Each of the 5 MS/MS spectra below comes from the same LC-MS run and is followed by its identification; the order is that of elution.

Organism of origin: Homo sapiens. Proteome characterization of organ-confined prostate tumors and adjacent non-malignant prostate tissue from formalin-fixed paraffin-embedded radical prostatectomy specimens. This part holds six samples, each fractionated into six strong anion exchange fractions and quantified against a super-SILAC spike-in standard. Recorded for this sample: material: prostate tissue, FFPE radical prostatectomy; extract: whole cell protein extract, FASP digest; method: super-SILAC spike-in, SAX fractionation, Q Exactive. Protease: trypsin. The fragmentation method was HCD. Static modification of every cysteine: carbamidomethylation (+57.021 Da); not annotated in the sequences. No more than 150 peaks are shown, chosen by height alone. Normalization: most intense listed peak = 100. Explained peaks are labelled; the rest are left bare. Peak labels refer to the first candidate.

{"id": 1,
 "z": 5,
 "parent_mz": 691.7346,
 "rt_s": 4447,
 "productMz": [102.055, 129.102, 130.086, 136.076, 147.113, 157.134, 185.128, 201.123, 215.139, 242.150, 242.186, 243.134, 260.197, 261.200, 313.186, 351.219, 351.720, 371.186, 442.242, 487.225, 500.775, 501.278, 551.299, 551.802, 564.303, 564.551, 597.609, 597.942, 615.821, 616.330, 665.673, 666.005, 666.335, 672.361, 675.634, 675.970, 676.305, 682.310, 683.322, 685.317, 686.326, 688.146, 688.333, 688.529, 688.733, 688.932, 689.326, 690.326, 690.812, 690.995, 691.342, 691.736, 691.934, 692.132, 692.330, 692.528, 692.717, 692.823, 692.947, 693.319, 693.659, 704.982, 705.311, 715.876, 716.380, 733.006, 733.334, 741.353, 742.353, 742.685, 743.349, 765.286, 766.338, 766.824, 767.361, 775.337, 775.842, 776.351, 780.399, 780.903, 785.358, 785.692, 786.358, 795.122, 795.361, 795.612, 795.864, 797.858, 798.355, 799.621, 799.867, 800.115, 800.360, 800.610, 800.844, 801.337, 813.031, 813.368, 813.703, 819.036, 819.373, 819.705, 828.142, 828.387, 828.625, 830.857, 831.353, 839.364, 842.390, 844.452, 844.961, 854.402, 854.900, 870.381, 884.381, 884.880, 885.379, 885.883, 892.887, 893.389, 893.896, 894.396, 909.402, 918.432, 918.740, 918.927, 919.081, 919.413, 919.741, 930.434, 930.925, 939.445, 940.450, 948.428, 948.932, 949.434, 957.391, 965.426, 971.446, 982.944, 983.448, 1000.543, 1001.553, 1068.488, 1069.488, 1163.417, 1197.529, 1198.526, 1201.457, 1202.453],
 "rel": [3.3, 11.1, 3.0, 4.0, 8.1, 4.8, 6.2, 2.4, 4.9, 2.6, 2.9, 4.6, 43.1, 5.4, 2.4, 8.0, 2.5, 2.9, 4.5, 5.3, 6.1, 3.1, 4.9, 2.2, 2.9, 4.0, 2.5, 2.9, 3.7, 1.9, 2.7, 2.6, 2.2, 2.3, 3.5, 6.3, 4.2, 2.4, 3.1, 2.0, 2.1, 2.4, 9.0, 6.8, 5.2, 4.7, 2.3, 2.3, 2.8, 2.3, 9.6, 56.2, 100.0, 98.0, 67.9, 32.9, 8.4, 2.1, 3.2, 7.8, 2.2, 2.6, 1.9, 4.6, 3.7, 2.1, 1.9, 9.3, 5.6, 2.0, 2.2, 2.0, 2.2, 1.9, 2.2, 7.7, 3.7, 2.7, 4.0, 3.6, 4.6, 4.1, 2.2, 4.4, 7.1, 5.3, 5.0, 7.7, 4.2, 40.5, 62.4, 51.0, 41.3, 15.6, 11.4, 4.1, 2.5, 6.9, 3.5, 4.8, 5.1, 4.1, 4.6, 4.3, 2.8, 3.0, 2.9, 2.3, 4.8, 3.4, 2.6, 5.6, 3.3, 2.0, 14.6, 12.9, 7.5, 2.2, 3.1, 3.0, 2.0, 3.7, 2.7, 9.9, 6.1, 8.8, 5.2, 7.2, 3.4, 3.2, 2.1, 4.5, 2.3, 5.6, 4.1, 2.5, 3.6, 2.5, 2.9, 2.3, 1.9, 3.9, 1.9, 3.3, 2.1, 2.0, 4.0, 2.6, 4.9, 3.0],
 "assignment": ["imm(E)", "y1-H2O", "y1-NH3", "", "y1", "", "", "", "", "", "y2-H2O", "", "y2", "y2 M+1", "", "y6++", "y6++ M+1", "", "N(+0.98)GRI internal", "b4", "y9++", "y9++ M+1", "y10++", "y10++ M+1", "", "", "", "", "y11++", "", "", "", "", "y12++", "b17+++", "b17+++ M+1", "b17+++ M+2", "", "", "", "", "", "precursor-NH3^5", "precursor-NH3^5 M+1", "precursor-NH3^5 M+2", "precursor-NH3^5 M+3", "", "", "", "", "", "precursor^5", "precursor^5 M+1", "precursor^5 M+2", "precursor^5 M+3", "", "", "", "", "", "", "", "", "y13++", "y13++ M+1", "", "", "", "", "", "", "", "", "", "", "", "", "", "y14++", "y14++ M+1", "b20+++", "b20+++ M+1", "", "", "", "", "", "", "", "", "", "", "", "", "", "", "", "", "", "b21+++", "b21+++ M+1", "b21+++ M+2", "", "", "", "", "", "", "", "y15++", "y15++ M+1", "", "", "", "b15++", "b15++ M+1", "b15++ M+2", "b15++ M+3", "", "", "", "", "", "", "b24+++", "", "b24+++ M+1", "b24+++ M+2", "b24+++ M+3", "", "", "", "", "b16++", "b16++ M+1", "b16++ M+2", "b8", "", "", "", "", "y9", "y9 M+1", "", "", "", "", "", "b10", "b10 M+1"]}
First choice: SRENPEEDEDQRNPAKESLETPSN(+0.98)GRIDIK [90%]

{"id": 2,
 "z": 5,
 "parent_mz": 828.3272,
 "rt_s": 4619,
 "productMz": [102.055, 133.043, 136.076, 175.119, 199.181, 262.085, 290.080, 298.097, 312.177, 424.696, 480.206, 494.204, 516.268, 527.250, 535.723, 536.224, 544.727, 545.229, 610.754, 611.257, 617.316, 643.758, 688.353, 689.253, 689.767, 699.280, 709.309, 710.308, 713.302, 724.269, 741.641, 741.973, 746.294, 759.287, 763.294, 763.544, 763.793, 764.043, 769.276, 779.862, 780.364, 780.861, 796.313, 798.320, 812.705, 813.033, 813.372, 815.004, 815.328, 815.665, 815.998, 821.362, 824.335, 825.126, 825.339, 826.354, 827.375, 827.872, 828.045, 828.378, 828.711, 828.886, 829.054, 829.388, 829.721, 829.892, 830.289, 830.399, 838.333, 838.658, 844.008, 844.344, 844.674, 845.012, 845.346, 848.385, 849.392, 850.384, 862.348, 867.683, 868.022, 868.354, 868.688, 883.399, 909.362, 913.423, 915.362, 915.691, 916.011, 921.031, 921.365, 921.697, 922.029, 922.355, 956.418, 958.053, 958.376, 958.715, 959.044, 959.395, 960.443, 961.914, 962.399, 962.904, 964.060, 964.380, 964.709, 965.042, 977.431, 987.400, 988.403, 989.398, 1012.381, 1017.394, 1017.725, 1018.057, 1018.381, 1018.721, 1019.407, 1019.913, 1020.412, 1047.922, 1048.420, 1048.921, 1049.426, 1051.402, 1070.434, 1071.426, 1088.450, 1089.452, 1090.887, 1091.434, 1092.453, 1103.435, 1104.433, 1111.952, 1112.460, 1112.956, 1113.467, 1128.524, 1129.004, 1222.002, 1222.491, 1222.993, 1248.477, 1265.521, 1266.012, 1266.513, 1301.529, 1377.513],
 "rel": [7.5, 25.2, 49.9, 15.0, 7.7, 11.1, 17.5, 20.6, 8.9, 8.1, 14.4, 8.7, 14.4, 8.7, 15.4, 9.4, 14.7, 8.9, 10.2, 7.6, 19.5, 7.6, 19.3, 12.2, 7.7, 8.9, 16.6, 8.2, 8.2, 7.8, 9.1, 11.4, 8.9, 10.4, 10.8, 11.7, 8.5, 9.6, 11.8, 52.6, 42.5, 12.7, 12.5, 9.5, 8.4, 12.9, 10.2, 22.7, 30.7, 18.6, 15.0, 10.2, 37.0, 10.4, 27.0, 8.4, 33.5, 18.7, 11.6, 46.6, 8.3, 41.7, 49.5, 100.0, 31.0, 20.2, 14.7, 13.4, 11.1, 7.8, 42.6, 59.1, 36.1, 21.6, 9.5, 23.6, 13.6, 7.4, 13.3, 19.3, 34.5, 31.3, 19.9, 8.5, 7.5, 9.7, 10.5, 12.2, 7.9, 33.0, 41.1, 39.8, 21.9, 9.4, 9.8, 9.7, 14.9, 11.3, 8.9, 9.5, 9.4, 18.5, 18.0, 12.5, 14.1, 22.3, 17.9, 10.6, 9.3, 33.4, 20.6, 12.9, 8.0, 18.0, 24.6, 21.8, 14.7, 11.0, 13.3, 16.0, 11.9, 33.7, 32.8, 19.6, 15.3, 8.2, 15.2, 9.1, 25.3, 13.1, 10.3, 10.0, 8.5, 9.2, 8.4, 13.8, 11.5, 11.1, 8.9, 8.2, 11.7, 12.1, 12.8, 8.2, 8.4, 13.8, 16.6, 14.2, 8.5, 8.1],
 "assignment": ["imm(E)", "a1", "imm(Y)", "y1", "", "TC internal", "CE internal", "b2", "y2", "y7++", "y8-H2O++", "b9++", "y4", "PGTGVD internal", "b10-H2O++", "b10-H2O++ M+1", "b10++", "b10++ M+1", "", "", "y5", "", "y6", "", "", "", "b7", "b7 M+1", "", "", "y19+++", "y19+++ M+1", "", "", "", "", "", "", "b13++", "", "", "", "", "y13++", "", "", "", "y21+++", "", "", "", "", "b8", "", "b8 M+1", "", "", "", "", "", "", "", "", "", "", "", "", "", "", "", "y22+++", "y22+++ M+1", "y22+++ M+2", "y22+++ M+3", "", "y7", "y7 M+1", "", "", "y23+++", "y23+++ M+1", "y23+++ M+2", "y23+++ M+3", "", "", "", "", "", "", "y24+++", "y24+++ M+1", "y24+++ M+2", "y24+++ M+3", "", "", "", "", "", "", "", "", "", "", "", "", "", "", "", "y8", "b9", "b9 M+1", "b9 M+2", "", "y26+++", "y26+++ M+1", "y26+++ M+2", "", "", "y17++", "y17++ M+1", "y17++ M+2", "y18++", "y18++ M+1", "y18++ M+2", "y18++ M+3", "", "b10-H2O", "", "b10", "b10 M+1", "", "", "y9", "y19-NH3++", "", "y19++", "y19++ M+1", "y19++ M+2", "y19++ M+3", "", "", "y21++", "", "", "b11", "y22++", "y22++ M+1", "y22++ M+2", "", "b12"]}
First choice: CHPGTGVDYTCECASGYQGDGRNCVDEN(+0.98)ECATGFHR [90%] or CHPGTGVDYTCECASGYQGDGRN(+0.98)CVDENECATGFHR [10%]
The peaks do not settle the modification site.

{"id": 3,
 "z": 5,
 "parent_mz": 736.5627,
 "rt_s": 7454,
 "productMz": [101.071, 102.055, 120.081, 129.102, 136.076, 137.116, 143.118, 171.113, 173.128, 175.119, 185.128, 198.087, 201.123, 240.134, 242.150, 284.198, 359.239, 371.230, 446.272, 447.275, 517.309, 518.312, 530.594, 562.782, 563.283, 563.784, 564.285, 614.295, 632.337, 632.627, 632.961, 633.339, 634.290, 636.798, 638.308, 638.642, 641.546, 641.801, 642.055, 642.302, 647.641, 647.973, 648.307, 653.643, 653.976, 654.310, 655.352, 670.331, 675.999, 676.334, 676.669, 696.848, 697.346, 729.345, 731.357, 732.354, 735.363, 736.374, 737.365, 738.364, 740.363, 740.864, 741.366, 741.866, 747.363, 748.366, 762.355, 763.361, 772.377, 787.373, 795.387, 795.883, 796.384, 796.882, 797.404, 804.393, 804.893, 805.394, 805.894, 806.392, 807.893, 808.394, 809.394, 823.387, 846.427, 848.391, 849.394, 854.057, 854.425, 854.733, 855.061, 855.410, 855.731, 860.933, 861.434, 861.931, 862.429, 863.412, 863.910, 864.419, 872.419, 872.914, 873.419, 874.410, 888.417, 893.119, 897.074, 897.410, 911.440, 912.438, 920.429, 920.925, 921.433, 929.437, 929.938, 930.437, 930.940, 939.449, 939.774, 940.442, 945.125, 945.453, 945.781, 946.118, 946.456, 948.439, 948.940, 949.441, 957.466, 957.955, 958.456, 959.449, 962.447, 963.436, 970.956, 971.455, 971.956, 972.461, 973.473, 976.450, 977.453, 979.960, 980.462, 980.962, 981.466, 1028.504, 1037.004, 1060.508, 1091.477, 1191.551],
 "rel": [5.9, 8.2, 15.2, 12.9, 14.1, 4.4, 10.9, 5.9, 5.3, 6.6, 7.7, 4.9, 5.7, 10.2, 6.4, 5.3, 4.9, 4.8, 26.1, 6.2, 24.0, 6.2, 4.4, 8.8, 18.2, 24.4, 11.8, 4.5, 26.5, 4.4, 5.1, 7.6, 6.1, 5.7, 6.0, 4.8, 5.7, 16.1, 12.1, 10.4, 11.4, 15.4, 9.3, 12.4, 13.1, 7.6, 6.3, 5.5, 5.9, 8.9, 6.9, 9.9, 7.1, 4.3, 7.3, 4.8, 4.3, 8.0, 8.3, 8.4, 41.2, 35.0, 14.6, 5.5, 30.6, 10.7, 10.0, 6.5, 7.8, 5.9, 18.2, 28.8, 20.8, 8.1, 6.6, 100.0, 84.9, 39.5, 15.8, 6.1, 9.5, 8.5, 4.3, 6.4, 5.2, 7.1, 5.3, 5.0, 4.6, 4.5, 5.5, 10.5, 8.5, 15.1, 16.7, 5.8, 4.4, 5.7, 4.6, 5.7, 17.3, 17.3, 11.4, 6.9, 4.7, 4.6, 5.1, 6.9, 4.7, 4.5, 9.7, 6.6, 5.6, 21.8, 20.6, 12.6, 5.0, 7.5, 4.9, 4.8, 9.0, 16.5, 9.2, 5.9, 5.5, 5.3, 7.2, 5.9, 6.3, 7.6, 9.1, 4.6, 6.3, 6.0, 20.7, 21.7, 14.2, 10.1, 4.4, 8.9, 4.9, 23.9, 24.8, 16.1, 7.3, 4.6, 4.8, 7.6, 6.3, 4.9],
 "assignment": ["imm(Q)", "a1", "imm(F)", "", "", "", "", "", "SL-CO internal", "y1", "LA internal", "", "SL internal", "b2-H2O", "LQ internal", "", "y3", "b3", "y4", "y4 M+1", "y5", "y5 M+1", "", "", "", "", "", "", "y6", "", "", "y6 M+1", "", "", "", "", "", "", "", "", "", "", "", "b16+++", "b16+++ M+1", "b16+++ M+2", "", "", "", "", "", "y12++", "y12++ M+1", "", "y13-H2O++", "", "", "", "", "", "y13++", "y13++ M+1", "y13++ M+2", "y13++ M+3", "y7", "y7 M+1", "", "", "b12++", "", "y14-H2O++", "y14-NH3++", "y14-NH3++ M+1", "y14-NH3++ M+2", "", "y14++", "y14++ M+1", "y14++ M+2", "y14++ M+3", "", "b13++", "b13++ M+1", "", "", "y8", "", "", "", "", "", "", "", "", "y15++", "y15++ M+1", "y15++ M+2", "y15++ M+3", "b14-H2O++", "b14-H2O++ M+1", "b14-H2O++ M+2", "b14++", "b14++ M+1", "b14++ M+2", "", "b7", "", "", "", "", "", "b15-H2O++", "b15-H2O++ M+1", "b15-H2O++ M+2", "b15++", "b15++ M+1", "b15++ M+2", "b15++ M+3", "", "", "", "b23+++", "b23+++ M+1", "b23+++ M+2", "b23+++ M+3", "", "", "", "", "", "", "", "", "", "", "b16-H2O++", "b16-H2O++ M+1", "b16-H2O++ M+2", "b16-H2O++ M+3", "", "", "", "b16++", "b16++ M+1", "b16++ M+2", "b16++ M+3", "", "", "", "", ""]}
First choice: EKLQEEMLQREEAENTLQSFRQDVDN(+0.98)ASLAR [98%]

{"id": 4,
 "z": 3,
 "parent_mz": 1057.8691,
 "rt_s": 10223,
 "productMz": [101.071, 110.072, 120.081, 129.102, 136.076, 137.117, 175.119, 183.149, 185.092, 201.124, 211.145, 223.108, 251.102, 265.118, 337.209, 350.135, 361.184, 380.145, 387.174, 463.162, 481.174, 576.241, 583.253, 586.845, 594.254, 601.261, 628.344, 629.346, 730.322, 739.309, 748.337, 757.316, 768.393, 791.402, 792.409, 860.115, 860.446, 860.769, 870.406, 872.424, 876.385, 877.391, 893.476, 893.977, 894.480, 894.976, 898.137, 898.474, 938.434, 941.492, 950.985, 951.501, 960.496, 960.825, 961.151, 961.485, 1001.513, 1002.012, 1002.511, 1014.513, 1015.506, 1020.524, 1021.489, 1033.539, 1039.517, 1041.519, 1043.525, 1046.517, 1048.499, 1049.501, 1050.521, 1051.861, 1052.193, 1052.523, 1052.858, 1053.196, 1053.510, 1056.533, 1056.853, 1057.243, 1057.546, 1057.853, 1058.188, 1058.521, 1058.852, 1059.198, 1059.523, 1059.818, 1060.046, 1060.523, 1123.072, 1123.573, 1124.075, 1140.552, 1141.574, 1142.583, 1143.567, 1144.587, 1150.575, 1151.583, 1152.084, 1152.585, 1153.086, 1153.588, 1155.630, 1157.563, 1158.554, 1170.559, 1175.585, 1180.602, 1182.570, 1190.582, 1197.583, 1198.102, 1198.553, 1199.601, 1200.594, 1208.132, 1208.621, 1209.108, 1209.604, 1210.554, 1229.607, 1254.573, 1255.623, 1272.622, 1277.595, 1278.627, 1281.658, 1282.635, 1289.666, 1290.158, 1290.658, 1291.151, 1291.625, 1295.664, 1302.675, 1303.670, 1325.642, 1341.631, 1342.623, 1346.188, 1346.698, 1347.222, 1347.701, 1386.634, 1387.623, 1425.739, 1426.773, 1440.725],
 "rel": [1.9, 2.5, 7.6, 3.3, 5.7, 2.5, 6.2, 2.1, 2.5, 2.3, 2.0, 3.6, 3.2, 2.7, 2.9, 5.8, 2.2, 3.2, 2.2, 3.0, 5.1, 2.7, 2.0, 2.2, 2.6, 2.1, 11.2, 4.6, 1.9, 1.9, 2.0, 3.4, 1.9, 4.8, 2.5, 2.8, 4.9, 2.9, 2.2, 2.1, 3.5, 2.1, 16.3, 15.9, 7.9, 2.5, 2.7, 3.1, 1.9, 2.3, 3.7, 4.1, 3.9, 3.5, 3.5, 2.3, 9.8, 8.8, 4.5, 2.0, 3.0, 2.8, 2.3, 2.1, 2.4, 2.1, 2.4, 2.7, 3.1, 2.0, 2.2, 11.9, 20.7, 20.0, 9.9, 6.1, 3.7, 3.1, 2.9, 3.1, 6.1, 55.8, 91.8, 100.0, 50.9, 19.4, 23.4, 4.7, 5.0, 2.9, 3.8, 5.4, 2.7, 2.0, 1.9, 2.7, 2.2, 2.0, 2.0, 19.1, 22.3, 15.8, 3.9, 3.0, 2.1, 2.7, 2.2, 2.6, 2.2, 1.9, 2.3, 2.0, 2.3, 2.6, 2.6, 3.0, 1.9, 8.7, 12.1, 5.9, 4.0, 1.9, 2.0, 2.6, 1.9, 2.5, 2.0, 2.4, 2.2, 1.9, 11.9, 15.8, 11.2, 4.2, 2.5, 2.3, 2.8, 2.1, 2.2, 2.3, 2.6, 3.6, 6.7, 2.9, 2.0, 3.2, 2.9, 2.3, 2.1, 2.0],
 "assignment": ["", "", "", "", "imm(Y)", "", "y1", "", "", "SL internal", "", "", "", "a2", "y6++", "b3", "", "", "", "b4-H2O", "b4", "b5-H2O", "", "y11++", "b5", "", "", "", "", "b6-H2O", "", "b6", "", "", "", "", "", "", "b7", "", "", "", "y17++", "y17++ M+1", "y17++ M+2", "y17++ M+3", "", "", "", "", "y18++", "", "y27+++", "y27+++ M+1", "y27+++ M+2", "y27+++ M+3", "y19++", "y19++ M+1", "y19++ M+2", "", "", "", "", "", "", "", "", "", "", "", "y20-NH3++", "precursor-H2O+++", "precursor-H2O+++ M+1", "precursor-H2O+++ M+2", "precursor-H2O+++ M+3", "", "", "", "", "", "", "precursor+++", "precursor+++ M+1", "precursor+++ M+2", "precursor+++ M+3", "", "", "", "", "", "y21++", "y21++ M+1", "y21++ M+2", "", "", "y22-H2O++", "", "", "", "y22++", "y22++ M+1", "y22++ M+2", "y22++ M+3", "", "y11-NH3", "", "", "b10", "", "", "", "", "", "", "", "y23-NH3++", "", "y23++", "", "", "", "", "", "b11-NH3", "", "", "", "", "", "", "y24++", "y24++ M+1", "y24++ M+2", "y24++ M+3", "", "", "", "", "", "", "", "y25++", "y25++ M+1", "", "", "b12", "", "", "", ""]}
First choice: EYGMIYLGKDTN(+0.98)GENIAESLVAEGLATRR [90%]

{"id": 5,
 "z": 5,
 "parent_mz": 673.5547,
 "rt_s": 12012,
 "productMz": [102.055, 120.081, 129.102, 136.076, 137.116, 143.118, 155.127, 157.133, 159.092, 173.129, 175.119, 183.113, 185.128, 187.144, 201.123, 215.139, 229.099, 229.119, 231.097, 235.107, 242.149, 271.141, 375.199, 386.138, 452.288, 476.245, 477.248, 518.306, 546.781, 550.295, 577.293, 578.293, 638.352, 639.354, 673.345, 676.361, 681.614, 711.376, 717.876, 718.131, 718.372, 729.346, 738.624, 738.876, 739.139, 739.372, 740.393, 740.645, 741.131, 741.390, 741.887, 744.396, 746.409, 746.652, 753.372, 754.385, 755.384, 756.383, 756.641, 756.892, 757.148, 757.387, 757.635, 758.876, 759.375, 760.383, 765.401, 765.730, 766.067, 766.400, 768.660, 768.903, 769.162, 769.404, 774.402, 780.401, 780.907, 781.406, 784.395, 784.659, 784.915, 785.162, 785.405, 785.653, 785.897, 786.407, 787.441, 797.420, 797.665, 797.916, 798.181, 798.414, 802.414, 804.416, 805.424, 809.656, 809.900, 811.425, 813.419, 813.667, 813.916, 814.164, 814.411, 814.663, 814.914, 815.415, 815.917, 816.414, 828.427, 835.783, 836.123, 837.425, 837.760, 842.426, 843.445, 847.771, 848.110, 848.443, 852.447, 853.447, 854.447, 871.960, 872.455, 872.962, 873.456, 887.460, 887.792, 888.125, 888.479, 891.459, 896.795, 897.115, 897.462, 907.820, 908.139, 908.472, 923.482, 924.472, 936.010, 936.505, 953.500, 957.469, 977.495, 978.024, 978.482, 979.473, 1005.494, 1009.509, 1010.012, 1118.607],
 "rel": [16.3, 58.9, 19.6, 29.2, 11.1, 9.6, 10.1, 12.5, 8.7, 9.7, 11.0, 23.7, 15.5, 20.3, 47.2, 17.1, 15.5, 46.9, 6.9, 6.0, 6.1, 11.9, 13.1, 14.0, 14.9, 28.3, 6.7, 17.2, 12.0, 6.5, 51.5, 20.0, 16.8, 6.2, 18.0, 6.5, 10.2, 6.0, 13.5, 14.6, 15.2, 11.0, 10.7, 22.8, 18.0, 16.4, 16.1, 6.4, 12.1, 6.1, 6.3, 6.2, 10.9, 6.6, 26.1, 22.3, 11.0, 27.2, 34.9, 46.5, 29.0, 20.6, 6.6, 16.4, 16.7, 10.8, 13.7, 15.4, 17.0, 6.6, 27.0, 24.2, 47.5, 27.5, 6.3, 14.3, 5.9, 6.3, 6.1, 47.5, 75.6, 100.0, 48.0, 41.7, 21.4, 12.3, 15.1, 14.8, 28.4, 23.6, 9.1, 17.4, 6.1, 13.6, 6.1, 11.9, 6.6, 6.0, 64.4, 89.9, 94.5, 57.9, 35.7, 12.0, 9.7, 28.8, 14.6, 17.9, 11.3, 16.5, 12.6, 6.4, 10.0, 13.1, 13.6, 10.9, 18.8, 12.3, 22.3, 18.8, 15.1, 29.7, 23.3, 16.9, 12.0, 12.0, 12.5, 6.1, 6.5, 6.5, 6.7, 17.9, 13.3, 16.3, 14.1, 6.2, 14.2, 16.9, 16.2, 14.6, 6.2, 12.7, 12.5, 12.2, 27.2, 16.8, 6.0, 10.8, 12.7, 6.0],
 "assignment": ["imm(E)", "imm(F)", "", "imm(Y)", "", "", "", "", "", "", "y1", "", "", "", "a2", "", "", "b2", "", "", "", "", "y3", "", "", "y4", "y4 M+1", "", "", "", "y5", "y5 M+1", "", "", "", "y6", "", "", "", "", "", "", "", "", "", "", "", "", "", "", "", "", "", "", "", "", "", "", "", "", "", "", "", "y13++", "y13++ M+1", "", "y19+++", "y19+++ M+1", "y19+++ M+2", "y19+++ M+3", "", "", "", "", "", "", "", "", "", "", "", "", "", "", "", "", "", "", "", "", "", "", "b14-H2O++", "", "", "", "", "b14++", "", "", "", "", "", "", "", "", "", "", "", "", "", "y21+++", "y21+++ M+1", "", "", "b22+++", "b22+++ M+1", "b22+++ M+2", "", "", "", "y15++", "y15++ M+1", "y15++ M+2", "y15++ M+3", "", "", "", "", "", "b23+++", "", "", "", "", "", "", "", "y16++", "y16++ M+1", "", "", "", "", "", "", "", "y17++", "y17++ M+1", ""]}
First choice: LDLAGRDLTDYLM(+15.99)KILTERGYSFVTTAER [90%]